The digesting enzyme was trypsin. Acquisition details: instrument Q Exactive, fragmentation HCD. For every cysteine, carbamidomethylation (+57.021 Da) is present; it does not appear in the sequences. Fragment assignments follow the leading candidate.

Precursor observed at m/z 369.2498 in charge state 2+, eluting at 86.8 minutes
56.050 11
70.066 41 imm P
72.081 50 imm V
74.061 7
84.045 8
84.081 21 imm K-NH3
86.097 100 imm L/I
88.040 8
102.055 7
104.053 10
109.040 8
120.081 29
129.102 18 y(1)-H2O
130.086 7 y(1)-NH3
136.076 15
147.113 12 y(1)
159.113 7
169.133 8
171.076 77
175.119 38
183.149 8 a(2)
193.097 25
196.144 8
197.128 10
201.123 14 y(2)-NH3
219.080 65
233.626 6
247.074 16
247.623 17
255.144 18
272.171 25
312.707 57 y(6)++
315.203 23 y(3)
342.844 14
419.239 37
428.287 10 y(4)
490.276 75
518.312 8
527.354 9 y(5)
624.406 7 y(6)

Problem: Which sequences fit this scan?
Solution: LPVLPAK 0.99

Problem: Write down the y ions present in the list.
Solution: y1, y3, y4, y5 and y6.

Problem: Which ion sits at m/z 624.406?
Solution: That's y(6) at m/z 624.406, in other words the last 6 residues (PVLPAK), charge 1+.

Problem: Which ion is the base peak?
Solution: At m/z 86.097 the ion is imm L/I, which denotes the immonium ion of leucine or isoleucine.